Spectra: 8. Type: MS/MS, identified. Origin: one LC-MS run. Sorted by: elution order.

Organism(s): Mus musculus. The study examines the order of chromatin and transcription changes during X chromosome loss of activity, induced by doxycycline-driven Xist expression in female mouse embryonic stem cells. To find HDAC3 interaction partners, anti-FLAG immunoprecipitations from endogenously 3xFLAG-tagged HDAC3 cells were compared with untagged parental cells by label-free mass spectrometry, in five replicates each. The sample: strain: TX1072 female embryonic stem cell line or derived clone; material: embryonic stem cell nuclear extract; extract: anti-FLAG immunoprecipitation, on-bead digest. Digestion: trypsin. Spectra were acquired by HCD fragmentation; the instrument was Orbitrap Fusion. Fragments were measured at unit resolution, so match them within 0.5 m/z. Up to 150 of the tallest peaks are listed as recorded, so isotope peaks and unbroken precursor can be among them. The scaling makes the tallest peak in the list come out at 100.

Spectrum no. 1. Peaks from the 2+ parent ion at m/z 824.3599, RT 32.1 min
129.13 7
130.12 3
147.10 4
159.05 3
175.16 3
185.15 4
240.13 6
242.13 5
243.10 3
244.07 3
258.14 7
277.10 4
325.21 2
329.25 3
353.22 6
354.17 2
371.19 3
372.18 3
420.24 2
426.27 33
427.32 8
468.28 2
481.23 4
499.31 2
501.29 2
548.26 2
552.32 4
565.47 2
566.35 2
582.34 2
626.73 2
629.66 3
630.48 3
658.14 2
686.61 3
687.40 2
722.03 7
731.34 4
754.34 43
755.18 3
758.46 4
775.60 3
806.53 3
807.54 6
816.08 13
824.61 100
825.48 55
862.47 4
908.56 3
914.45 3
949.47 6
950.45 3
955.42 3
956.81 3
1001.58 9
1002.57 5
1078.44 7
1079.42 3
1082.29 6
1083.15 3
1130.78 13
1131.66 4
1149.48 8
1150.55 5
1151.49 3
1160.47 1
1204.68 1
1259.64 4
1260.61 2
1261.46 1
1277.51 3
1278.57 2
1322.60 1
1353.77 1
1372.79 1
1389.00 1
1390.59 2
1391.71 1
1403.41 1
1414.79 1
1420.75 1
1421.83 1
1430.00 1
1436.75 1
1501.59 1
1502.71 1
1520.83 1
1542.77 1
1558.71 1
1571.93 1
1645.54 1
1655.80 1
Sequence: EQLQAESMSCDPPGR [0.99]
Intensity explained: 25%
Measured neutral mass: 1646.705 Da
Peak labels:
y4: 426.27
y11: 1149.48
y4+i: 427.32
b2: 258.14
y10: 1078.44
y9: 949.47
b3-H2O: 353.22
b2-H2O: 240.13
y11+i: 1150.55
y7: 731.34
y8: 862.47
b4-H2O: 481.23
b5-H2O: 552.32
y12: 1277.51
y1: 175.16
y9+i: 950.45
b3: 371.19
y3: 329.25
b4: 499.31
y12+i: 1278.57
y11-H2O(2+): 566.35
y13: 1390.59
y13+i: 1391.71

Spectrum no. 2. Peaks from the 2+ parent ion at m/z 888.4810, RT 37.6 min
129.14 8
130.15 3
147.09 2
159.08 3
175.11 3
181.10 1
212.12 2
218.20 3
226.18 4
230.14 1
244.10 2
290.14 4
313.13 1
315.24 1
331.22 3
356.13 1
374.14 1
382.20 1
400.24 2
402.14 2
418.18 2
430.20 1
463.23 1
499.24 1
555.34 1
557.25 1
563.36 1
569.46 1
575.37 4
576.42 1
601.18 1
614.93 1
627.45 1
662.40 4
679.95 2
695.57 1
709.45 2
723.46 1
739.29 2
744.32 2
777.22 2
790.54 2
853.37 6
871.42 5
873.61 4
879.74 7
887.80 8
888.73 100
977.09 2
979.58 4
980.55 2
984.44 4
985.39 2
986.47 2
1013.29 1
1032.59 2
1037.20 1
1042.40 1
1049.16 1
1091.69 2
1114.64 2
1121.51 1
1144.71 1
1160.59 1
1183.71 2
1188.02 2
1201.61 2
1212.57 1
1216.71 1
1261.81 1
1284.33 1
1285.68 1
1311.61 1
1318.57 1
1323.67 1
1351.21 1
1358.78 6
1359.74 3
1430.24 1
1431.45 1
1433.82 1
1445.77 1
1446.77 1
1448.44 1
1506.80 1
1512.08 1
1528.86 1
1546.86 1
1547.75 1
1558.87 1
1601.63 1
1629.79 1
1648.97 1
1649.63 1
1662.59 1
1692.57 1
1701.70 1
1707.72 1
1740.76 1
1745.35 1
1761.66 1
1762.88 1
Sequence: KTTSPTQELQSPFLAK [0.99]
Intensity explained: 24%
Measured neutral mass: 1774.947 Da
Peak labels:
y1-H2O: 129.14
precursor-H2O(2+): 879.74
y12: 1358.78
y6: 662.40
y5: 575.37
b8: 873.61
y2: 218.20
y12+i: 1359.74
b10: 1114.64
b4: 418.18
y9: 1032.59
b11: 1201.61
y1: 147.09
b2-H2O: 212.12
b4-H2O: 400.24
b7: 744.32
b11-H2O: 1183.71
y7: 790.54
y12(2+): 679.95
y5+i: 576.42
y10: 1160.59
b2: 230.14
y11: 1261.81
b3-H2O: 313.13
y14: 1546.86
b14: 1558.87
y14-H2O: 1528.86

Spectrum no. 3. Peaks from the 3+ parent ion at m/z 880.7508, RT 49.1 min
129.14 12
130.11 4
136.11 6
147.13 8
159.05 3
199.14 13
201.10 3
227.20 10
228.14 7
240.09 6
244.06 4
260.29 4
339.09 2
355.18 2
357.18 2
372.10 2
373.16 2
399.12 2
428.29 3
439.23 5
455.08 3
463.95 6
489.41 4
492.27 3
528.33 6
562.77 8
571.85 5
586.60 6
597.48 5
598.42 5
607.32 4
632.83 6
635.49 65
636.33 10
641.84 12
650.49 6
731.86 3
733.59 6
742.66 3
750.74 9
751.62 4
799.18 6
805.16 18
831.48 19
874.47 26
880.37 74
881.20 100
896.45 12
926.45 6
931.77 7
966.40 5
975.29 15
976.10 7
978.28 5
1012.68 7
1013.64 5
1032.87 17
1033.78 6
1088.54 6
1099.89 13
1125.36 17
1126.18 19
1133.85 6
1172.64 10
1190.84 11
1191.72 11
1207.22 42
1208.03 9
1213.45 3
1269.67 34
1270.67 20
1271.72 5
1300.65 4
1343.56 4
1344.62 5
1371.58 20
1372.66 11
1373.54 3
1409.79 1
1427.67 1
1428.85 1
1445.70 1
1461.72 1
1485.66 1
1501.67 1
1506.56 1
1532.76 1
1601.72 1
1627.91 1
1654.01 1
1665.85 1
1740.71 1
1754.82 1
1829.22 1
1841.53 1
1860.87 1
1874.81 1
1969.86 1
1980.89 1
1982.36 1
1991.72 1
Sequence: AGDGRPCPTAESASAPPEDPNVNFLK [0.99]
Intensity explained: 37%
Measured neutral mass: 2639.231 Da
Peak labels:
y11(2+): 635.49
y11: 1269.67
precursor-H2O(3+): 874.47
b15: 1371.58
y11+i: 1270.67
y7: 831.48
b19-H2O(2+): 896.45
b14-H2O(2+): 641.84
b2 or y1-H2O: 129.14
b24(2+) or y23-NH3(2+): 1190.84
b15+i: 1372.66
y10: 1172.64
y1: 147.13
b12-H2O(2+): 562.77
b10: 926.45
b11(2+): 528.33
b10(2+): 463.95
b12(2+): 571.85
b5-H2O: 439.23
b13-H2O(2+): 598.42
b14: 1300.65
b13(2+): 607.32
b3: 244.06
y2: 260.29
b13: 1213.45
b9(2+): 428.29
y13: 1427.67
y13+i: 1428.85

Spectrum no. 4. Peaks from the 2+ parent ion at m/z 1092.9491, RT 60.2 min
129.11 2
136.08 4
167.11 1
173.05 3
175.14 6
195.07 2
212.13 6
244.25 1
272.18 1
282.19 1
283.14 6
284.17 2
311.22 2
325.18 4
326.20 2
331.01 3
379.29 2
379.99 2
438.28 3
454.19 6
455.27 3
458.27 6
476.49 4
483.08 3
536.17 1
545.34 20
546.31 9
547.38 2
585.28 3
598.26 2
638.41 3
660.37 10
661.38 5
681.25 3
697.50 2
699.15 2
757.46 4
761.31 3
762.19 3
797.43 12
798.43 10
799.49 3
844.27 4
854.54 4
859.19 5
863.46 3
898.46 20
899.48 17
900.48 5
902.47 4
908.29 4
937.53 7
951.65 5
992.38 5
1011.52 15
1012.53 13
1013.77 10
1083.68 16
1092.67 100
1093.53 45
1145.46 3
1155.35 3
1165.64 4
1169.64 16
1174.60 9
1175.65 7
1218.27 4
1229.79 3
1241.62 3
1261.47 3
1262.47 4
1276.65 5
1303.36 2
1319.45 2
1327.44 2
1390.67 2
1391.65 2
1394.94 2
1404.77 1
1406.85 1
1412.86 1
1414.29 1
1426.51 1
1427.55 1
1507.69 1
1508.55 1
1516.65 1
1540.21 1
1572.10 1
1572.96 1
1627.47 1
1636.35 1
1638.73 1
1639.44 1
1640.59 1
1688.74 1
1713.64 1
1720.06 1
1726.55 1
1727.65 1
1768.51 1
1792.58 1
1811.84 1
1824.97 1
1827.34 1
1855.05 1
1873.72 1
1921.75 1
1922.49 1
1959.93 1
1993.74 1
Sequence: FYCDYCDTYLTHDSPSVR [0.99]
Intensity explained: 29%
Measured neutral mass: 2183.884 Da
Peak labels:
y8: 898.46
y5: 545.34
precursor-H2O(2+): 1083.68
y9: 1011.52
y7: 797.43
y6: 660.37
y5+i: 546.31
y10: 1174.60
y10+i: 1175.65
a2: 283.14
y4: 458.27
y1: 175.14
y6+i: 661.38
Imm-Y: 136.08
y11(2+): 638.41
y12: 1390.67
y12+i: 1391.65
b2: 311.22
b13: 1640.59
b14: 1727.65
b12-H2O: 1507.69
y14-H2O: 1638.73
b12-H2O+i: 1508.55

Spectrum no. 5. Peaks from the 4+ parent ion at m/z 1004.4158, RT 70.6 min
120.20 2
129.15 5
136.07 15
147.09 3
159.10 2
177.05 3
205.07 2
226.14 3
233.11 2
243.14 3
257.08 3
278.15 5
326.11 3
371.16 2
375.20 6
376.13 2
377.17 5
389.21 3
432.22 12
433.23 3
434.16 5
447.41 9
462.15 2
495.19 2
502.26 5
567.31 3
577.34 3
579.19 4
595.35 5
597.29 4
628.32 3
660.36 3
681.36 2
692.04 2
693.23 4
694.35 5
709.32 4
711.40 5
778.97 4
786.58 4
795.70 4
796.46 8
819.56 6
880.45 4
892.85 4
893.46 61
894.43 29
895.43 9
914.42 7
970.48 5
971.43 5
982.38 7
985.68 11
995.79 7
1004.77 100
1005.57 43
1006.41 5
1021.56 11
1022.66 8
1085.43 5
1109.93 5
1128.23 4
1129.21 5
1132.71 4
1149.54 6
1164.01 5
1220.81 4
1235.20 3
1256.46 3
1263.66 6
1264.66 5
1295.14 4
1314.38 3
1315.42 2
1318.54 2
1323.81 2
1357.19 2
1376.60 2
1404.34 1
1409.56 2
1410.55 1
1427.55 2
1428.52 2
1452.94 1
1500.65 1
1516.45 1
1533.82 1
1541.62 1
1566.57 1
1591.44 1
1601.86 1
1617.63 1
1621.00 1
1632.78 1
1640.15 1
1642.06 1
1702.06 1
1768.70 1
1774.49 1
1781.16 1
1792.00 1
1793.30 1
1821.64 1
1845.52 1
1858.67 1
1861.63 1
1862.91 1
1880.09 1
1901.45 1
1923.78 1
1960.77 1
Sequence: GFGDGYNGYGGGPGGNYGSGSYNDFGNYNQQPSNYGPMK [0.90]
Intensity explained: 47%
Measured neutral mass: 4013.634 Da
Peak labels:
y8: 893.46
y8+i: 894.43
Imm-Y: 136.07
y4: 432.22
y9: 1021.56
y8(2+): 447.41
y7: 796.46
y9+i: 1022.66
b9-NH3: 914.42
y10: 1149.54
y3: 375.20
y11: 1263.66
y1-H2O: 129.15
b7: 711.40
b10-NH3: 971.43
b7-NH3: 694.35
b10-H2O: 970.48
y5: 595.35
b12-NH3: 1085.43
b4: 377.17
y2: 278.15
y11+i: 1264.66
b5: 434.16
y6: 709.32
b6: 597.29
b6-H2O: 579.19
b7-H2O: 693.23
y4+i: 433.23
b14: 1256.46
y1: 147.09
y5-H2O: 577.34
b2: 205.07
b16: 1427.55
y3+i: 376.13
Imm-F: 120.20
b28(2+): 1376.60
b16-H2O: 1409.56
b16-H2O+i: 1410.55

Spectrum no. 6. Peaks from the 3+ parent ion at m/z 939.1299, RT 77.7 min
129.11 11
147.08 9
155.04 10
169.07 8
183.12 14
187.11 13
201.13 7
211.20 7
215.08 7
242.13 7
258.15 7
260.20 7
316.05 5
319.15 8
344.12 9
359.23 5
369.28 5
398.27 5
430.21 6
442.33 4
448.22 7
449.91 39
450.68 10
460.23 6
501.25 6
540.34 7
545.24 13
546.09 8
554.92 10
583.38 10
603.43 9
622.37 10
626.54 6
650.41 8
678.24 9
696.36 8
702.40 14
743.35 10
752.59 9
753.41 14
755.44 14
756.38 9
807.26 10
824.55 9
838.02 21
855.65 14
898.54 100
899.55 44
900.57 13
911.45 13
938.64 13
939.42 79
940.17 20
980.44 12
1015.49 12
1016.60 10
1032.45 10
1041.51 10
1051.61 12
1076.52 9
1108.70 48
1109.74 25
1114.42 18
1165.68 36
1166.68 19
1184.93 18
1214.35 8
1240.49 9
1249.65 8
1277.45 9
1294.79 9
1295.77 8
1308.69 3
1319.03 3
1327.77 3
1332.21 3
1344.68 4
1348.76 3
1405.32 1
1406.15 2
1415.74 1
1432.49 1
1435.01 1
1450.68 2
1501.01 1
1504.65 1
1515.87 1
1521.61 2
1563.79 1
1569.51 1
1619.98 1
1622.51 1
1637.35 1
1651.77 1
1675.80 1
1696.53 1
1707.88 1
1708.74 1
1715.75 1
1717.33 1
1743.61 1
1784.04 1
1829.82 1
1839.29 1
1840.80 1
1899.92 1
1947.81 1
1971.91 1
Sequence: TLENSPISSCDTSDAEGPLPVNSAAVLK [0.99]
Intensity explained: 51%
Measured neutral mass: 2814.368 Da
Peak labels:
y9: 898.54
y11: 1108.70
y9+i: 899.55
y9(2+): 449.91
y12: 1165.68
y11+i: 1109.74
y12+i: 1166.68
b22(2+): 1114.42
y7: 702.40
b7: 755.44
b5: 545.24
b9-H2O: 911.45
a2: 187.11
b10-NH3: 1015.49
y1-H2O: 129.11
b10: 1032.45
y12(2+): 583.38
y11(2+): 554.92
b3: 344.12
y13: 1294.79
b15-H2O(2+): 752.59
b7+i: 756.38
y1: 147.08
y13+i: 1295.77
b2: 215.08
y2-H2O: 242.13
y2: 260.20
y5: 501.25
a3: 316.05
y3: 359.23
b14: 1450.68
b15: 1521.61

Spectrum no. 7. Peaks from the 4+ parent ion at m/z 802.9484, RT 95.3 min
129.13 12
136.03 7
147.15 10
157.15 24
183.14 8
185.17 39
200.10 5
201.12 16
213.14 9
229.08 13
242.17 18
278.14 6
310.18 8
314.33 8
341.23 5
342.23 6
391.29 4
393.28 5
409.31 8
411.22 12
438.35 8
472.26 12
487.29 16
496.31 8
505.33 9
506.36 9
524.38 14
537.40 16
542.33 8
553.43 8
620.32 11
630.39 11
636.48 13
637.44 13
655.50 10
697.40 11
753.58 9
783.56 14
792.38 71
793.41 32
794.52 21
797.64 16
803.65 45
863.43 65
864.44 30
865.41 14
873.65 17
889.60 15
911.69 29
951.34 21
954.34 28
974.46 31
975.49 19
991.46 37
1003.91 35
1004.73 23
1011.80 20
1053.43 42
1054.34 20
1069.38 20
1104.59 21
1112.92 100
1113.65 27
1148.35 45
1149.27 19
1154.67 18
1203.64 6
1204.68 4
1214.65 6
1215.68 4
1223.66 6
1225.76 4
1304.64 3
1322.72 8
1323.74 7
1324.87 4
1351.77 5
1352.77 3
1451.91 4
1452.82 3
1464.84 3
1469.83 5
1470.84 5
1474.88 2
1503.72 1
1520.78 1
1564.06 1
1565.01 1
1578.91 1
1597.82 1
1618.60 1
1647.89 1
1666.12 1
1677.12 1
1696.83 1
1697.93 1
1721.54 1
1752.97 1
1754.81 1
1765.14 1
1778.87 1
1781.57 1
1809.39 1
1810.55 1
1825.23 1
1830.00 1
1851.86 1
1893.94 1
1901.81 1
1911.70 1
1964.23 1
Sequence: EVLSLLQEKNPAFKPVLVVIQAGDDNLMK [0.99]
Intensity explained: 50%
Measured neutral mass: 3207.764 Da
Peak labels:
y7: 792.38
y8: 863.43
b19(2+): 1053.43
y9: 991.46
b18(2+): 1003.91
y7+i: 793.41
y9-NH3: 974.46
y8+i: 864.44
b17(2+): 954.34
y10: 1104.59
y9-NH3+i: 975.49
b10: 1154.67
a2: 201.12
y15-H2O(2+): 797.64
y4-H2O: 487.29
b7: 783.56
b5-H2O: 524.38
b6-H2O: 637.44
b17(3+): 636.48
b2: 229.08
y1-H2O: 129.13
b4-H2O: 411.22
y5: 620.32
y1: 147.15
b6: 655.50
y4: 505.33
b12: 1322.72
a3: 314.33
b5: 542.33
y9(2+): 496.31
b12+i: 1323.74
y11: 1203.64
b3: 342.23
y2: 278.14
a11: 1223.66
b13+i: 1470.84
b13: 1469.83
b13-H2O: 1451.91
y3: 391.29
y11+i: 1204.68
b12-H2O: 1304.64

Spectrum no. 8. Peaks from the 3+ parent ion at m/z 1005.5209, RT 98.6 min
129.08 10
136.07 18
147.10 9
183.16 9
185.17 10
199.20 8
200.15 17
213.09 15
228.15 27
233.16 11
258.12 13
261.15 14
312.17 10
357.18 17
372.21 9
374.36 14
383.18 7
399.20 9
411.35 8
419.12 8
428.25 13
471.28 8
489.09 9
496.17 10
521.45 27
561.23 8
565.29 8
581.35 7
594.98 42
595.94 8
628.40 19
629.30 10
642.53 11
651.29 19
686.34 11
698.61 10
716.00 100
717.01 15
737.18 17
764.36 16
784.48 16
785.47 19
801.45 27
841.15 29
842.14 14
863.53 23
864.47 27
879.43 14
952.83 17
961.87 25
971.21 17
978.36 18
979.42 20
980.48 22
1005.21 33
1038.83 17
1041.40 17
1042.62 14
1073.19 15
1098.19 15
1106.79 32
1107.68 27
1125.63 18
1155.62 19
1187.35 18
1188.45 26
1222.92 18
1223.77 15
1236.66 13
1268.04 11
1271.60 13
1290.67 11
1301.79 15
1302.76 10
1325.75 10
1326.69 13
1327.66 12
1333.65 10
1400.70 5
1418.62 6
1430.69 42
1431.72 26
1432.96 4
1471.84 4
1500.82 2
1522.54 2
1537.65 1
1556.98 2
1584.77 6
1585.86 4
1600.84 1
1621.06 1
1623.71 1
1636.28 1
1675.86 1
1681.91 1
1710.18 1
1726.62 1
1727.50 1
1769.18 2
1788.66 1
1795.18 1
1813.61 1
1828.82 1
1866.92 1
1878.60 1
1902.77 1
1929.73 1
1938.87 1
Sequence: NLTREEAVQFLLGLPPGEDMELVTQSK [0.90]
Intensity explained: 32%
Measured neutral mass: 3013.541 Da
Peak labels:
y13(2+): 716.00
b10(2+): 594.98
y13: 1430.69
b9(2+): 521.45
b2: 228.15
y13+i: 1431.72
b10: 1188.45
b11(2+): 651.29
b9: 1041.40
a2: 200.15
b11: 1301.79
y11: 1236.66
b3-NH3: 312.17
y1-H2O: 129.08
y12: 1333.65
b11+i: 1302.76
y1: 147.10
b6(2+): 372.21
y10-H2O(2+): 581.35
b14: 1584.77
b13: 1471.84
b14+i: 1585.86
a14: 1556.98
y15: 1600.84
b15: 1681.91